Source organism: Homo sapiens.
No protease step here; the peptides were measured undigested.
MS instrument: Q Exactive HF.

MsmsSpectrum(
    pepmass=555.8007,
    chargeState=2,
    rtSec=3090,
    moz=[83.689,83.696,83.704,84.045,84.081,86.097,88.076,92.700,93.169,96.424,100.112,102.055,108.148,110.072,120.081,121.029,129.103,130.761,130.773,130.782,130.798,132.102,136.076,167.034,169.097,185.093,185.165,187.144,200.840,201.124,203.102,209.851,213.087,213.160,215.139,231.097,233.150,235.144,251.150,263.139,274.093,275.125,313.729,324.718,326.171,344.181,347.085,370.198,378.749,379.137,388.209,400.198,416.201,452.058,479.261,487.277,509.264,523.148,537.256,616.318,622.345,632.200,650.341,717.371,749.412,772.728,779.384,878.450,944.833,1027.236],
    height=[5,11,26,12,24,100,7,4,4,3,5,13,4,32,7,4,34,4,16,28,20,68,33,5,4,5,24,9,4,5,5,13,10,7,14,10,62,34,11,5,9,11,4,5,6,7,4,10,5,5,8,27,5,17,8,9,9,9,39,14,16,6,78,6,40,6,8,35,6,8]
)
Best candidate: VYHHLVETL
Conf.: 99%
Modified residues: none
Monoisotopic mass: 1109.5869 Da
Precursor mass error: -0.1 ppm
Share of listed intensity explained: 65%
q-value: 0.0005
Taxon: Homo sapiens
Explained peaks: 132.102 is y1; 233.150 is y2; 263.139 is b2; 400.198 is b3; 537.256 is b4; 650.341 is b5; 749.412 is b6; 878.450 is b7; 215.139 is y2-H2O; 344.181 is y3-H2O; 235.144 is a2; 509.264 is a4; 622.345 is a5; 185.165 is int LV-CO; 203.102 is int ET-CO; 213.087 is int ET-H2O; 213.160 is int LV; 231.097 is int ET; 251.150 is int HL; 275.125 is int HH; 388.209 is int HHL; 479.261 is int HLVE; 487.277 is int HHLV; 84.045 is imm E-H2O; 86.097 is imm L/I; 102.055 is imm E; 110.072 is imm H; 136.076 is imm Y